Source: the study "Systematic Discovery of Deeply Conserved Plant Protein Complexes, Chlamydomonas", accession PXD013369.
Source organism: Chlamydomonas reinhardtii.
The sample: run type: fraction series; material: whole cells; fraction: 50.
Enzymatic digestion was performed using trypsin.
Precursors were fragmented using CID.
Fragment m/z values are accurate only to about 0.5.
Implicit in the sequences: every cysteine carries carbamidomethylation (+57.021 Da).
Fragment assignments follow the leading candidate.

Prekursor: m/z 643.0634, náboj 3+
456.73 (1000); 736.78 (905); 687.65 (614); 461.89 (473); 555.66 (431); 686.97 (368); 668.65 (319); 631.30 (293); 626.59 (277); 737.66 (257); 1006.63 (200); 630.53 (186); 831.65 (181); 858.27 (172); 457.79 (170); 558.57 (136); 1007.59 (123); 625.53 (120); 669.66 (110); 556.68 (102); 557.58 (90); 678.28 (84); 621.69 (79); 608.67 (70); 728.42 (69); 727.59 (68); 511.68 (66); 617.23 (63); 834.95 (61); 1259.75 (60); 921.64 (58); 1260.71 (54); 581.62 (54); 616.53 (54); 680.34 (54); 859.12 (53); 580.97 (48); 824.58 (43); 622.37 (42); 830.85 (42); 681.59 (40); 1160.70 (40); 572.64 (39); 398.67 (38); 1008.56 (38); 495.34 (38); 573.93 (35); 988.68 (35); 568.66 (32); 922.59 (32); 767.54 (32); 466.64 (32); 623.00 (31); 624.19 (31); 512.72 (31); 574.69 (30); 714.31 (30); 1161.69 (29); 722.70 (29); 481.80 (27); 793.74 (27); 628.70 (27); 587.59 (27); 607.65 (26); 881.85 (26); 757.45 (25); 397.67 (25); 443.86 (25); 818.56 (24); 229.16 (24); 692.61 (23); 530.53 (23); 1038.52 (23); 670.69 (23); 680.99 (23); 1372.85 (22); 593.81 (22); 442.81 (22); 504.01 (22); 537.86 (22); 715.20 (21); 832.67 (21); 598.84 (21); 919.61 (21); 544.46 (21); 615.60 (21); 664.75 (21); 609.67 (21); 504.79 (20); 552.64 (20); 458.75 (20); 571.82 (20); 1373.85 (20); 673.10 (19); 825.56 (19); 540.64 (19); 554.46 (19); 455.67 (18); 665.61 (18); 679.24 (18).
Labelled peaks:
m/z 456.73: y4
m/z 736.78: b14++
m/z 555.66: y5 or y11++
m/z 686.97: b13++
m/z 668.65: y6
m/z 1006.63: b9
m/z 630.53: b12++
m/z 858.27: y16++
m/z 457.79: y4 isotope
m/z 1007.59: b9 isotope
m/z 669.66: y6 isotope
m/z 678.28: b13-H2O++
m/z 681.59: b6
m/z 568.66: b5
m/z 793.74: y15++
m/z 504.01: b9++
Candidate peptides:
  LVELLLHTSPGVLVPALR (0.99)
Mods: none
Formula: C90H155N23O23
Error: +0.9 ppm
Intensity explained: 46%
Backbone bonds with an ion: 8 of 17
Taxon: Chlamydomonas reinhardtii
Neutral mass: 1926.168 Da
Residues whose order the peaks leave open: L1-V2, H7-S9, P10-V12, P15-R18